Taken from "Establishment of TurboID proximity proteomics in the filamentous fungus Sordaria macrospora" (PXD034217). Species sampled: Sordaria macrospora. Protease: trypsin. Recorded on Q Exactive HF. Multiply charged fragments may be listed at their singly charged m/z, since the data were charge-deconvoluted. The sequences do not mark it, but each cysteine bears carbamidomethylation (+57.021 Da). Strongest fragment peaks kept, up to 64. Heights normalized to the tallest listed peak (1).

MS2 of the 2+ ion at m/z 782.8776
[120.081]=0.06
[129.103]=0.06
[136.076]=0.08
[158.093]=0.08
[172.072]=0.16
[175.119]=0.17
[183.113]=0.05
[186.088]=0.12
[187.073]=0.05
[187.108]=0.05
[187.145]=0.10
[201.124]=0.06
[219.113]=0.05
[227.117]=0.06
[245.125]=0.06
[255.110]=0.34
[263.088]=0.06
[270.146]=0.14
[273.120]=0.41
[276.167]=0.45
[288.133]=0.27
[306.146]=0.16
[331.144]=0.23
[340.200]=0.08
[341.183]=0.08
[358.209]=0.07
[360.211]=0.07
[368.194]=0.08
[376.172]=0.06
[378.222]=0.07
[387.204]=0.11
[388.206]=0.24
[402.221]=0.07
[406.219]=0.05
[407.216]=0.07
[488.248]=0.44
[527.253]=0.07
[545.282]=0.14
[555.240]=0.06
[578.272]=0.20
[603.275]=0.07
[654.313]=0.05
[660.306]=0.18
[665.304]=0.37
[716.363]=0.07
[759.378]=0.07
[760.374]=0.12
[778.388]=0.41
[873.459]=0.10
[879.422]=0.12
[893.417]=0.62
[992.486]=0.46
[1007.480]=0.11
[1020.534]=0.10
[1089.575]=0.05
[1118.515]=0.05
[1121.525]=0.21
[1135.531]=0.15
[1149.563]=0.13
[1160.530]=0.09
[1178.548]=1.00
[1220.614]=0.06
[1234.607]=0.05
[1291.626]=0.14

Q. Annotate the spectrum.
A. 175.12 is y(1) +R; 276.17 is y(2) +T; 488.25 is y(4) +PD; 603.28 is y(5) +D; 716.36 is y(6) +L; 879.42 is y(7) +Y; 1007.48 is y(8) +Q; 1135.53 is y(9) +Q; 1234.61 is y(10) +V; 331.14 is b(3) +MAQ; 158.09 is y(1)-NH3; 1118.52 is y(9)-NH3; 136.08 is immonium Y

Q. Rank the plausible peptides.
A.
* MAQVQQYLDPDTR (high)
Further peaks fit a co-eluting peptide: GNTLGEVDLSGNMTR/2 at m/z 782.38, with 172.07 is b(2); 273.12 is b(3); 578.27 is y(5); 665.30 is y(6); 778.39 is y(7); 893.42 is y(8); 992.49 is y(9); 1121.53 is y(10); 1178.55 is y(11); 1291.63 is y(12)